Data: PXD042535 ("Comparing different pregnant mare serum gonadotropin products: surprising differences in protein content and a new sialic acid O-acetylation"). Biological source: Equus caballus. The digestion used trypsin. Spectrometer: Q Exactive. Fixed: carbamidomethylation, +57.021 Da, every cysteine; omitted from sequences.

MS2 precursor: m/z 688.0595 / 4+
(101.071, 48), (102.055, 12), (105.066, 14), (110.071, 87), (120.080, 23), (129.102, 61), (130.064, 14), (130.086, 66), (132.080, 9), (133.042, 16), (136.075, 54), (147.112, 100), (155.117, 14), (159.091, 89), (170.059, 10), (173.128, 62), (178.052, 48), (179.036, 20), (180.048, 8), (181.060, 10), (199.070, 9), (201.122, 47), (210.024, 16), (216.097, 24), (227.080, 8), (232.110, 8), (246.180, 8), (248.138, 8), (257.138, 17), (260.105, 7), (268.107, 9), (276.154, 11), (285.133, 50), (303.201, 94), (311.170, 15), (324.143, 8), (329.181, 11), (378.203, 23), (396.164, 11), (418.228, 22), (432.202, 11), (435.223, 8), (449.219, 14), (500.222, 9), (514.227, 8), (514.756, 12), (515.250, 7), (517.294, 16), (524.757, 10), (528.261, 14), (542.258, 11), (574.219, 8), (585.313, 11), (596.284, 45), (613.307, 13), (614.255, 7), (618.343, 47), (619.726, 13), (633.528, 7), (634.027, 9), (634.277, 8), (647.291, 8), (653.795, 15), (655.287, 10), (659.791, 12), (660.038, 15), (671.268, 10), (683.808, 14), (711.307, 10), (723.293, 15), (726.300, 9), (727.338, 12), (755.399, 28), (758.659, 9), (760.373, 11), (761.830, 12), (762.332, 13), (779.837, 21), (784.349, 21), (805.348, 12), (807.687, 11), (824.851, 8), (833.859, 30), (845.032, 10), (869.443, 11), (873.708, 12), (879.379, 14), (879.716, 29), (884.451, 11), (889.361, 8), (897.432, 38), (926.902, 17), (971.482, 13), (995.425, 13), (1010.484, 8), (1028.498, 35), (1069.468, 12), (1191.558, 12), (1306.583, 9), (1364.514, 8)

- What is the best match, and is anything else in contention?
  LSQFHFHWGSTDDYGSEHTVDGVK
P(correct): 99%

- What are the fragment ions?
  147.112: y1; 303.201: y3; 159.091: W immonium; 110.071: H immonium; 130.086: y1-NH3; 173.128: a2; 129.102: y1-H2O; 136.075: Y immonium; 285.133: int(FH); 101.071: Q immonium; 618.343: y6; 201.122: b2; 596.284: y11++; 897.432: b7; 1028.498: y10; 833.859: y16++; 879.716: y23+++ M+1; 755.399: y7; 216.097: int(SQ); 120.080: F immonium; 378.203: y7++; 418.228: y4; 779.837: b13++; 257.138: int(FH-CO); 926.902: y17++; 517.294: y5; 660.038: y23++++ M+1; 653.795: y12++; 311.170: b3-H2O; 879.379: y23+++; 683.808: prec-NH3++++; 449.219: b7++; 762.332: y14++ M+1; 971.482: y9; 995.425: y18++; 613.307: b5; 102.055: E immonium; 659.791: y23++++; 1191.558: y11; 514.756: y10++; 761.830: y14++; 805.348: y15++; 807.687: y21+++; 329.181: b3; 585.313: a5; 760.373: b6; 869.443: a7; 542.258: b8++; 884.451: y8; 432.202: int(FHF); 711.307: y13++; 1306.583: y12; 758.659: y20+++; 500.222: int(SQFH); 1010.484: y10-H2O; 324.143: int(HW); 246.180: y2; 824.851: y16-H2O++